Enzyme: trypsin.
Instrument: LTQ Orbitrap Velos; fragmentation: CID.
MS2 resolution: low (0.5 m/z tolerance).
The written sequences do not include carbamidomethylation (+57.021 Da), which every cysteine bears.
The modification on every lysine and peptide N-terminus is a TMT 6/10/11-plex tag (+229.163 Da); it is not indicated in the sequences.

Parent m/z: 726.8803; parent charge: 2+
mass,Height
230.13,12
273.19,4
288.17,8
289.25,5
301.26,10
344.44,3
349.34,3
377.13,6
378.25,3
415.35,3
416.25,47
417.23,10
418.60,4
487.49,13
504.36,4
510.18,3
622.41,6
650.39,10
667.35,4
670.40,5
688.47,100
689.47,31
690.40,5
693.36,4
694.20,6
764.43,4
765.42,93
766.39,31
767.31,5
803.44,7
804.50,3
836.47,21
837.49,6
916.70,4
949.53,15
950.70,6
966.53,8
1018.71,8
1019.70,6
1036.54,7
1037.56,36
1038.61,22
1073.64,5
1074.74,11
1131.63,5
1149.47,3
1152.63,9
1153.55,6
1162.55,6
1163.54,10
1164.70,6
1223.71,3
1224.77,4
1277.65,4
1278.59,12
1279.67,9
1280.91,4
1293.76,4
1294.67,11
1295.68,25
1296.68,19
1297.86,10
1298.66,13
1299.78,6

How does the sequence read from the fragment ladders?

For precursor m/z 726.8803 and charge 2+: neutral mass 1451.746 Da.

From a start of water plus a proton (19.018), the y ions read from the C-terminal end:
y? 504.36: +485.34 = perhaps K(+229.16) + Q (order unknown)
y? 688.47: +184.11 = perhaps A + L/I, or P + S (order unknown)
y? 803.44: +114.97 = D
y? 966.53: +163.09 = Y
y? 1037.56: +71.03 = A
y? 1152.63: +115.07 = D
Taking the last y ion from MH+ leaves 300.12 = A with the terminal +229.16

Stepping through the b ions from the N-terminus, beginning from a proton (1.007):
b1 301.26: +300.25 = A with the terminal +229.16
b2 416.25: +114.99 = D
b4 650.39: +234.14 = perhaps A + Y, or F + S, or H + P, or M(+15.99) + S (order unknown)
b5 765.42: +115.03 = D
b6 836.47: +71.05 = A
b7 949.53: +113.06 = L/I
b8 1036.54: +87.01 = S
b10 1278.59: +242.05 = perhaps E + L/I, or N + Q (order unknown)
Beyond the last b ion, up to the whole peptide (MH+, less water): 156.15 = R

Putting the steps together: ADAYDALS<242.05>R. This is not a full sequence. Read L as L or I.

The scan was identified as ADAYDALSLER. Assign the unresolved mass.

- LE: calculated 242.127, observed 242.05
Whole peptide: calculated 1451.746 Da, measured 1451.746.

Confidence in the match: very strong
Fragment ions:
m/z 273.19: a1
m/z 301.26: b1
m/z 416.25: b2
m/z 504.36: y4
m/z 622.41: a4
m/z 650.39: b4
m/z 670.40: y6-H2O
m/z 688.47: y6
m/z 689.47: y6 iso1
m/z 765.42: b5
m/z 766.39: b5 iso1
m/z 803.44: y7
m/z 804.50: y7 iso1
m/z 836.47: b6
m/z 837.49: b6 iso1
m/z 949.53: b7
m/z 950.70: b7 iso1
m/z 966.53: y8
m/z 1036.54: b8
m/z 1037.56: y9
m/z 1038.61: y9 iso1
m/z 1131.63: b9-H2O
m/z 1152.63: y10
m/z 1153.55: y10 iso1
m/z 1278.59: b10
m/z 1279.67: b10 iso1